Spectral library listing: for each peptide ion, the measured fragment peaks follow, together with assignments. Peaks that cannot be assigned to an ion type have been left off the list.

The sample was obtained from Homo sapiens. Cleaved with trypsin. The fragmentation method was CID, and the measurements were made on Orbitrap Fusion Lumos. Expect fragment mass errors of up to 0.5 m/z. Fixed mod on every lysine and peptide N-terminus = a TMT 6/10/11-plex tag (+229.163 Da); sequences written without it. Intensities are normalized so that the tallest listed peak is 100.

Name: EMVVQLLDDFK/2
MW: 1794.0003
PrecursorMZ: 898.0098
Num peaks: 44
359.2 20 b1 or y1-NH3
376.3 14 y1
462.2 5 a2
490.3 33 b2 or y6++
523.3 100 y2
524.3 9 y2 isotope
561.2 8 a3
589.2 44 b3
590.3 5 b3 isotope
620.3 3 y3-H2O
638.3 56 y3
639.2 8 y3 isotope
660.4 3 a4
688.4 41 b4
689.3 5 b4 isotope
753.4 27 y4
754.3 4 y4 isotope
788.4 4 a5
816.4 44 b5
817.3 7 b5 isotope
866.4 28 y5
867.3 6 y5 isotope
889.1 7 precursor-H2O++
929.5 34 b6
930.4 4 b6 isotope
979.5 23 y6
980.6 8 y6 isotope
1042.6 22 b7
1043.5 4 b7 isotope
1089.5 8 y7-H2O
1090.5 21 y7-NH3
1091.4 3 y7-NH3 isotope
1107.5 10 y7
1108.6 3 y7 isotope
1157.6 44 b8
1158.6 12 b8 isotope
1206.6 32 y8
1207.7 8 y8 isotope
1272.6 69 b9
1273.6 14 b9 isotope
1305.7 11 y9
1306.7 2 y9 isotope
1436.6 13 y10
1437.5 6 y10 isotope
Confidence: 99%